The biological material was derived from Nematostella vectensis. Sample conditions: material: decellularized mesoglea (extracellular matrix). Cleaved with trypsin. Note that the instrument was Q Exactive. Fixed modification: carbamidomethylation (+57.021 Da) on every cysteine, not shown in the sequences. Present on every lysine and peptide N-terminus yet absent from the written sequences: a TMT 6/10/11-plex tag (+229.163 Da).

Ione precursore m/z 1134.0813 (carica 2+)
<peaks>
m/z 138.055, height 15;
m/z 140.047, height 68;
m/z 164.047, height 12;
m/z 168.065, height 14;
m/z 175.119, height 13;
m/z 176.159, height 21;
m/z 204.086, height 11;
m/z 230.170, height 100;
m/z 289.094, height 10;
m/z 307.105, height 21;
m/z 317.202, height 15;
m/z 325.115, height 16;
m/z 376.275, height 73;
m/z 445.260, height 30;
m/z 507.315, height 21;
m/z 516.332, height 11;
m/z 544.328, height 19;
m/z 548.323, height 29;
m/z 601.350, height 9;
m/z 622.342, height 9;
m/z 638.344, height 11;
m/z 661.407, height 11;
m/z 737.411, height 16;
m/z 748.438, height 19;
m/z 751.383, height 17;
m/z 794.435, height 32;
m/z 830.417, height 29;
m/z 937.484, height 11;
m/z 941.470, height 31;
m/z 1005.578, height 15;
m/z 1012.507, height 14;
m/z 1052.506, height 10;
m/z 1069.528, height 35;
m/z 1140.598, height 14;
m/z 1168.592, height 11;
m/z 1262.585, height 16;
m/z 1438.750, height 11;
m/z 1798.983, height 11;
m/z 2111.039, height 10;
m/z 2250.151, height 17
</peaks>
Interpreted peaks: 376.275 [y1], 548.323 [y3], 661.407 [y4], 748.438 [y5], 1005.578 [y8], 317.202 [b1], 445.260 [b2], 544.328 [b3], 601.350 [b4], 830.417 [b6], 1262.585 [b10], 516.332 [a3], 230.170 [whole tag]
Peptide call: SQVGNDSMVDASVSIGDK 99%
Modified residues: only the fixed ones
Formula: C88[13C]8H161N23[15N]2O35S
Precursor error: -1.6 ppm
Intensity explained: 44%
Taxon: Nematostella vectensis
Neutral mass: 2266.148 Da